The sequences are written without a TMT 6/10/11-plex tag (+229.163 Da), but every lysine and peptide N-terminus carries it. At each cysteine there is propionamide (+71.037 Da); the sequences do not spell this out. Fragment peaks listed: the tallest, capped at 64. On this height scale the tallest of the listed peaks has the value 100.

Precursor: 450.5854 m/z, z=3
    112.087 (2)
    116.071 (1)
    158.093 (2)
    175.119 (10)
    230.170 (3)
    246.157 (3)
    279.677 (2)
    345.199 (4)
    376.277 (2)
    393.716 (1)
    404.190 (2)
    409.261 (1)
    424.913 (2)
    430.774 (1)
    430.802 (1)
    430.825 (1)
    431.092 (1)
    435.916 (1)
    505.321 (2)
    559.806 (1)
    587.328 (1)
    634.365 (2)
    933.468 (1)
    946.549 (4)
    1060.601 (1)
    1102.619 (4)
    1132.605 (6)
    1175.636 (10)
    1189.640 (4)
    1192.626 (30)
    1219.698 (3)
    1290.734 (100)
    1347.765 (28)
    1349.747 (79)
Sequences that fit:
  KTEEGGDR, probability 90%
Precursor mass error: -0.6 ppm
Bonds covered: 4 of 7
Order not shown by the fragments: K1-E3
Ions assigned: imm R-NH3 (112.087), y1-NH3 (158.093), y1 (175.119), tag ion (230.170), y4 (404.190), b3 2+ (409.261), b4 (946.549), b6 (1060.601), b7 (1175.636), precursor (1349.747)

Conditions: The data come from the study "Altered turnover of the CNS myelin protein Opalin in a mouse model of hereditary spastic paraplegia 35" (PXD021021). The sample was taken from Mus musculus. Sample conditions: material: brain myelin; mixed conditions: wild type and FA2H knockout at 6, 13 and 17 months. Enzyme: trypsin. The spectra were recorded on LTQ Orbitrap Velos. These are deconvoluted peaks, so an ion of higher charge, the precursor included, can appear at its 1+ m/z.